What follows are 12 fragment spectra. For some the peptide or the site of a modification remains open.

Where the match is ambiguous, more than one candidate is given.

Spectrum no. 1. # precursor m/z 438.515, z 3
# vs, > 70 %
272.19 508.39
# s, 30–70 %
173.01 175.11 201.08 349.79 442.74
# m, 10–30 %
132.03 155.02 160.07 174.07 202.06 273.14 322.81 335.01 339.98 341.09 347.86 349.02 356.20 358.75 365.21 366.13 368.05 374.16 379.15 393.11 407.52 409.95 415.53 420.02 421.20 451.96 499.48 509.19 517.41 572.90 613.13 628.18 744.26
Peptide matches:
* AEMADSNRS(+79.97)PR, probability 90%
* AEMADS(+79.97)NRSPR, probability 5%
Monoisotopic mass: 1312.5231 Da; Share of listed intensity explained: 47%; Protein's organism: Mus musculus; Stretches of unproven order: A1-E2, M3-S9
Peak annotations for the first candidate:
173.01,a2
175.11,y1
201.08,b2
272.19,y2
349.79,y6-H3PO4^2
421.20,y3-H2O
442.74,y8-H3PO4^2
508.39,y9-H3PO4^2
572.90,y10-H3PO4^2

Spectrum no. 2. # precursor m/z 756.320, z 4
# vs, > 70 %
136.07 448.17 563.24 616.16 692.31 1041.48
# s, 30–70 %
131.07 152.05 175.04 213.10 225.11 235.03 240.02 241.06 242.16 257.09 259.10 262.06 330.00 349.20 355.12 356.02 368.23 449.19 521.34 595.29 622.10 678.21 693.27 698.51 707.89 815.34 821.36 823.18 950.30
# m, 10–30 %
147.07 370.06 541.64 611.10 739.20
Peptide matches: none found

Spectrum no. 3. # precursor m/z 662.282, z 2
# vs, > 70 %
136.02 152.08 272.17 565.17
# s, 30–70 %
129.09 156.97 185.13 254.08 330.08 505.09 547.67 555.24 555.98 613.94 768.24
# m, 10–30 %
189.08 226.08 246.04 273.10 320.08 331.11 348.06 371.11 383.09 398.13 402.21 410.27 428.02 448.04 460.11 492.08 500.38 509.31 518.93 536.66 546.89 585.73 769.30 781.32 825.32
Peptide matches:
* SPSEGPGATTS(+79.97)PR, probability 65%
* SPSEGPGAT(+79.97)TSPR, probability 20%
* SPS(+79.97)EGPGATTSPR, probability 10%
Protein's organism: Mus musculus
Peak annotations for the first candidate:
156.97,a2 or y1-H2O
185.13,b2
254.08,b3-H2O or y2-H2O
272.17,y2 or b3
383.09,b4-H2O
555.24,b6
769.30,y7

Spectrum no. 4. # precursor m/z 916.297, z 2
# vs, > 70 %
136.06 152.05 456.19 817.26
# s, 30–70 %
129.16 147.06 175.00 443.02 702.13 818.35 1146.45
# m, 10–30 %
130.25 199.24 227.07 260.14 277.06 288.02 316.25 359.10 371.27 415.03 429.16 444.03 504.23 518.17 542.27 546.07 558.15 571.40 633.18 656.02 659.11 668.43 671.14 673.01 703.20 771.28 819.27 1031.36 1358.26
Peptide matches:
* SSMS(+79.97)DDDVDS(+79.97)EDELK, probability 70%
* SS(+79.97)MSDDDVDS(+79.97)EDELK, probability 15%
* S(+79.97)SMSDDDVDS(+79.97)EDELK, probability 10%
Protein's organism: Mus musculus
Peak annotations for the first candidate:
129.16,y1-H2O
147.06,y1 or a2
175.00,b2
260.14,y2
288.02,b3-H2O
371.27,y3-H2O
504.23,y4
633.18,y5
702.13,y6-H3PO4
817.26,y7-H3PO4
818.35,y7-H3PO4 13C
1031.36,y9-H3PO4
1146.45,y10-H3PO4

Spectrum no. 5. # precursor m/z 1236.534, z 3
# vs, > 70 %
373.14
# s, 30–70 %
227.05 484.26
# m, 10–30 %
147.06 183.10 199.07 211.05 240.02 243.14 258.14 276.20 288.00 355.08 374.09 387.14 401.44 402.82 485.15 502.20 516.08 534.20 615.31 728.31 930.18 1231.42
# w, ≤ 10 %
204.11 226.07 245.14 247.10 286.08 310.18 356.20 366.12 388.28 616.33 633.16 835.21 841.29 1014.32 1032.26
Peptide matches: unknown

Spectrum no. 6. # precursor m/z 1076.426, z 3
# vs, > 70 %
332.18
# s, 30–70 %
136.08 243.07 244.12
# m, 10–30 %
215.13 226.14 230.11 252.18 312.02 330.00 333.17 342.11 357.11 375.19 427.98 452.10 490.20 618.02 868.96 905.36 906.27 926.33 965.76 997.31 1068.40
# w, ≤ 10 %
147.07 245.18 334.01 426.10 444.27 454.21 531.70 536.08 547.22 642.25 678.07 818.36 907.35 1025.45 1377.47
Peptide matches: none found

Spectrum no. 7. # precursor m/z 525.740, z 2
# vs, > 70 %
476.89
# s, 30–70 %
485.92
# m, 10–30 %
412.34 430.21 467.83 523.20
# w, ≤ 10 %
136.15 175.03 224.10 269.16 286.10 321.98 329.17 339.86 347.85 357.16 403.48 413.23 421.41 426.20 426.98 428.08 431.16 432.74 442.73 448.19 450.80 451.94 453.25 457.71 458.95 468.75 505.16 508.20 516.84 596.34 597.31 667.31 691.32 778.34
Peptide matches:
* ERAPS(+79.97)PASR, probability 95%
Monoisotopic mass: 1049.4655 Da; Share of listed intensity explained: 61%; Protein's organism: Mus musculus; Stretches of unproven order: E1-R2, P4-S5, P6-S8
Peak annotations:
175.03,y1
269.16,b2-NH3
286.10,b2
329.17,a3
357.16,b3
412.34,y8-H3PO4^2
426.20,a4
430.21,y4
431.16,y4 13C
476.89,precursor-H3PO4^2
523.20,b5-H3PO4
596.34,y6-H3PO4
667.31,y7-H3PO4
691.32,b7-H3PO4
778.34,b8-H3PO4

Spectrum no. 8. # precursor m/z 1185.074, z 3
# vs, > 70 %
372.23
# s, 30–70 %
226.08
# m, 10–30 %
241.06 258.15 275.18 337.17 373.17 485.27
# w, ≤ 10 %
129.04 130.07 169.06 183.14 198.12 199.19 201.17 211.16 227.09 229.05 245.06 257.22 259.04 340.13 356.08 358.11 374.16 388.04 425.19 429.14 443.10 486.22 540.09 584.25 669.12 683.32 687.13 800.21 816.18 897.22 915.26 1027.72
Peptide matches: unidentified

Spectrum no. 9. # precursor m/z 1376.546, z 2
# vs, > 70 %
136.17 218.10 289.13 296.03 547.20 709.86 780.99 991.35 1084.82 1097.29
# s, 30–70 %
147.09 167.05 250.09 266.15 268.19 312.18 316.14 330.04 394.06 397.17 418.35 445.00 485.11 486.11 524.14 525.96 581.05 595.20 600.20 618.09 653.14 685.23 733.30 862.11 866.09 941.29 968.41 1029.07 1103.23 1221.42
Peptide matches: no reliable match

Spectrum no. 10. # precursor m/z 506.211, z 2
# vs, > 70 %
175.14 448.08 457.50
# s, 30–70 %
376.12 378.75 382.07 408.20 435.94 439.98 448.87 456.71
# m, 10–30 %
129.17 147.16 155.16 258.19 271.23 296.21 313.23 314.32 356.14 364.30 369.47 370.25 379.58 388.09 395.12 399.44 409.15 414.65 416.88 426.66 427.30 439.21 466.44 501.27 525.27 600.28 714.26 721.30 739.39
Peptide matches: not identified

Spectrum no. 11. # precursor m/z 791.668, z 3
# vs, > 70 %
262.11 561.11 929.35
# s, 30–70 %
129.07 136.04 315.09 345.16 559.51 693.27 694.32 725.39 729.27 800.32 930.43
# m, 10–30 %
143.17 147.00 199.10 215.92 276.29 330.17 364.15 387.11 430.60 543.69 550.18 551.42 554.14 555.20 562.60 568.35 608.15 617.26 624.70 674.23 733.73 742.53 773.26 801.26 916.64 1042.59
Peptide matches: not identified

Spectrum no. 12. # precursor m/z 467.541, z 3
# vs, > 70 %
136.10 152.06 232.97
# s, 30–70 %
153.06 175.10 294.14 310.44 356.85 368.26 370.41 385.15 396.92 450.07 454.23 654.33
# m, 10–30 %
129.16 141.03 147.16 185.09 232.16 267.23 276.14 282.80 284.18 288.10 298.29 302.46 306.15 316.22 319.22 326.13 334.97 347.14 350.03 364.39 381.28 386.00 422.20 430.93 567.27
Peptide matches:
* RHST(+79.97)SSLS(+79.97)PLR, probability 25%
* RHSTS(+79.97)SLS(+79.97)PLR, probability 25%
* RHS(+79.97)TSSLS(+79.97)PLR, probability 25%
* RHSTSS(+79.97)LS(+79.97)PLR, probability 20%
Protein's organism: Mus musculus
Peak annotations for the first candidate:
129.16,a1
175.10,y1
276.14,b2-H2O or b5-H3PO4^2
284.18,y5-H3PO4^2 or b7^3
288.10,y2
294.14,b2
316.22,b5-H2O^2
381.28,b3
385.15,y3
454.23,y4-H3PO4
567.27,y5-H3PO4

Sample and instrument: Species sampled: Mus musculus. The study asks how the cytoskeletal protein betaIV-spectrin regulates sprouting angiogenesis and VEGF receptor 2 signaling. Proteomes and phosphoproteomes of control and betaIV-spectrin knockdown (shRNA) mouse embryonic endothelial cells were compared by label-free LC-MS/MS. Tandem mass spectra were obtained on Orbitrap Fusion Lumos. Fragment masses are of low resolution, good to about 0.5 m/z.